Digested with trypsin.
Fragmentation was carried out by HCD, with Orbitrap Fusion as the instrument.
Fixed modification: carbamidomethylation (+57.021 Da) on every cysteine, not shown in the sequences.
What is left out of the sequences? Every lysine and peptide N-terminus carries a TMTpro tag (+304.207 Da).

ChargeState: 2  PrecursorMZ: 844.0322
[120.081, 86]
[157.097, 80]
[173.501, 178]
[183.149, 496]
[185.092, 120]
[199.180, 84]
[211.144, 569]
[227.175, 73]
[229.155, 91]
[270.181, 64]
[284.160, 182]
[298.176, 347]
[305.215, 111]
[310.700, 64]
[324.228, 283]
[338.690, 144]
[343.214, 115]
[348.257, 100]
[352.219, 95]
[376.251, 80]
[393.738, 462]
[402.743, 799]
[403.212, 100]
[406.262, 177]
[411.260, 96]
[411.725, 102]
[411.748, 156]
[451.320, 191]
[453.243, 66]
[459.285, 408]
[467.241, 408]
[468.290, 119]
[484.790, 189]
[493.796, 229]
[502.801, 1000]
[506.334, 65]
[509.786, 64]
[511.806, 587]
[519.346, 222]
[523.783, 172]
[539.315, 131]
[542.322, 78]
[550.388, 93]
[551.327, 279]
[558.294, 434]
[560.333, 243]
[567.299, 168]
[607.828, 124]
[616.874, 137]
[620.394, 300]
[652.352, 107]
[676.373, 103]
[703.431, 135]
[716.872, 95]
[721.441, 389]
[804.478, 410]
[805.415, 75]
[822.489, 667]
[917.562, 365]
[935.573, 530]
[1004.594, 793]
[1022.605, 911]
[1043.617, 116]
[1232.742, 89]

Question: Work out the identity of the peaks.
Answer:
y2 +IP 229.16
b1 +T 406.26
b2 +I 519.35
b3 +T 620.39
b4 +T 721.44
b5 +T 822.49
b6 +I 935.57
b7 +S 1022.61
b9 +PL 1232.74
y2-H2O 211.14
y3-H2O 324.23
b4-H2O 703.43
b5-H2O 804.48
b6-H2O 917.56
b7-H2O 1004.59
int(ISP) 298.18
int(ISPL) 411.26
tag ion 305.22

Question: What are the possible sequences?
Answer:
1) TITTTISPLLLIP [confident, 99%]

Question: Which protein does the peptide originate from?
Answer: Arachidonate 5-lipoxygenase-activating protein (Alox5ap, P20291), residues 149 to 161.

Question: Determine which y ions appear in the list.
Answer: y2.

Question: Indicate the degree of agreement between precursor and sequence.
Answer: Calculation gives m/z 844.0325, hence an error of -0.3 ppm.

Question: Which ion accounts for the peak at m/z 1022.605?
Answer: The peak at m/z 1022.605 is b7: the first 7 residues (TITTTIS), charge 1+.